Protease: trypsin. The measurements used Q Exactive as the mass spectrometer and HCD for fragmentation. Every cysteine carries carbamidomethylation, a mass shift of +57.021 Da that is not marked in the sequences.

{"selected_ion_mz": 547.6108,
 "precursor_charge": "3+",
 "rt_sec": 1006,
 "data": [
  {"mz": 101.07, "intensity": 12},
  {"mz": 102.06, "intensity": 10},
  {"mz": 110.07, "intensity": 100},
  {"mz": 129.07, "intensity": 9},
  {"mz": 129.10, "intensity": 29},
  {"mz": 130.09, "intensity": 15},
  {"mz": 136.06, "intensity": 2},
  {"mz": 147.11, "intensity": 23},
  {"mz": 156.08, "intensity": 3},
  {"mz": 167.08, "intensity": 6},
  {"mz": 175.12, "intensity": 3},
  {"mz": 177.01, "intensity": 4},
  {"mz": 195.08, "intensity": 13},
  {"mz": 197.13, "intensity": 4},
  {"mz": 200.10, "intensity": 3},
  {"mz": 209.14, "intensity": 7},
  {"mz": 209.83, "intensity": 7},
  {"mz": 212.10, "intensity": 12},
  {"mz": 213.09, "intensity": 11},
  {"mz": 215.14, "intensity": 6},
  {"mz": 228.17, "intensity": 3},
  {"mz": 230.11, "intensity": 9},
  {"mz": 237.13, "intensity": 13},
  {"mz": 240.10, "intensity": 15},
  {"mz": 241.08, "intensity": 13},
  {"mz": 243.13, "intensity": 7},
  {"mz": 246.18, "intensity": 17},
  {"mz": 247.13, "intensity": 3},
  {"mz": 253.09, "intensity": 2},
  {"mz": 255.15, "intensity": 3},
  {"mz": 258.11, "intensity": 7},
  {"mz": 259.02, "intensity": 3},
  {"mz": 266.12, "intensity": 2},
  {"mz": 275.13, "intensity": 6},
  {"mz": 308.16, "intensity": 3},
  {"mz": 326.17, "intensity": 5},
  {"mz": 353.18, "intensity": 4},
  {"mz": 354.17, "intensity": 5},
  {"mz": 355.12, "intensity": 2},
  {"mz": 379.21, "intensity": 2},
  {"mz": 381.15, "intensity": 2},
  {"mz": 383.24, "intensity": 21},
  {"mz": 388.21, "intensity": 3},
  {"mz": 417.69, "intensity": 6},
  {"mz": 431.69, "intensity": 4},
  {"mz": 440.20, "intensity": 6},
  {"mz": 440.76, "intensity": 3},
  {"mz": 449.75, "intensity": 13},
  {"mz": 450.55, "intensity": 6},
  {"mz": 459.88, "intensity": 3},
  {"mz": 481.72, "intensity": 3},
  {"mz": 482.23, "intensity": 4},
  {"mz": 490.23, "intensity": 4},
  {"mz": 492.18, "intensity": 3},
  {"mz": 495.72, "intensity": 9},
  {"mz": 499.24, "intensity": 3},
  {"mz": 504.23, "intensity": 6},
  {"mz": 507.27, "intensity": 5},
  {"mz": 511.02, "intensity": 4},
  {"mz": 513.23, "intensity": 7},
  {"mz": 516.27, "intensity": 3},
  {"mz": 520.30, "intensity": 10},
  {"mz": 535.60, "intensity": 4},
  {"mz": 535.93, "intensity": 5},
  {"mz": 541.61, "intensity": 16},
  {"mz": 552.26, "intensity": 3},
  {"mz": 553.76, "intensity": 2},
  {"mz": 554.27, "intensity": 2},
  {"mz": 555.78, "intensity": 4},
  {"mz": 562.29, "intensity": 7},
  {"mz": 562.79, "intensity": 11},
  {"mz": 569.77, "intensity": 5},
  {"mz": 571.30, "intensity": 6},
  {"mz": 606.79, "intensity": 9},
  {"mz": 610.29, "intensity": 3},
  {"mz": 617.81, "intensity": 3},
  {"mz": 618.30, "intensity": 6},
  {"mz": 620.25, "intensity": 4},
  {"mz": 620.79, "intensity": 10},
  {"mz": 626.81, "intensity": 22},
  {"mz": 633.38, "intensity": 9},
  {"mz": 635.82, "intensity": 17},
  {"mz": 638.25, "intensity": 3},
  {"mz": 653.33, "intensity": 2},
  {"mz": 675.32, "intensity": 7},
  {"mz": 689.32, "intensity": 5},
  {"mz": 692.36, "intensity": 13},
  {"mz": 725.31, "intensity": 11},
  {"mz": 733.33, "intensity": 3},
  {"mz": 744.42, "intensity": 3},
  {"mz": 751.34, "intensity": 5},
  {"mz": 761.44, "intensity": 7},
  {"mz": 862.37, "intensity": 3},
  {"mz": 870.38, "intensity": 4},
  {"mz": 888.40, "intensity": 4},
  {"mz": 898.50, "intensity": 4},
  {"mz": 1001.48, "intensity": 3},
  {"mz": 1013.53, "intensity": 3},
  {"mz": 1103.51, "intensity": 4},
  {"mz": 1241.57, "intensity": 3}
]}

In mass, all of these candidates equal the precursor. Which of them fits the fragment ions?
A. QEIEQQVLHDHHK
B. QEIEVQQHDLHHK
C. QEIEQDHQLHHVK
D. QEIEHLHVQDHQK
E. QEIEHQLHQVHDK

C fits best. How many b and y ions does each candidate match? 7 for A, 5 for B, 14 for C, 5 for D and 6 for E.

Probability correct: 99%
Marked peaks: a1 101.07 | immonium E 102.06 | immonium H 110.07 | y1-H2O 129.10 | y1-NH3 130.09 | y1 147.11 | int HV-CO 209.14 | int EI-CO 215.14 | y2-H2O 228.17 | a2 230.11 | int HV 237.13 | b2-H2O 240.10 | b2-NH3 241.08 | int EI 243.13 | y2 246.18 | int HH-CO 247.13 | int DH 253.09 | b2 258.11 | int HQ 266.12 | int HH 275.13 | b3-H2O 353.18 | b3-NH3 354.17 | int HQL 379.21 | int QDH 381.15 | y3 383.24 | int LHH 388.21 | b7-H2O(2+) 431.69 | y7(2+) 449.75 | b4-H2O 482.23 | b8-H2O(2+) 495.72 | y8(2+) 507.27 | int HQLH 516.27 | y4 520.30 | precursor-H2O(3+) 541.61 | b9-H2O(2+) 552.26 | y9-H2O(2+) 562.29 | y9-NH3(2+) 562.79 | y9(2+) 571.30 | b5-H2O 610.29 | b10-H2O(2+) 620.79 | y10-H2O(2+) 626.81 | y5 633.38 | y10(2+) 635.82 | b11-H2O(2+) 689.32 | y11(2+) 692.36 | b6-H2O 725.31 | y6-NH3 744.42 | y6 761.44 | b7-H2O 862.37 | y7 898.50 | y8 1013.53 | b9-H2O 1103.51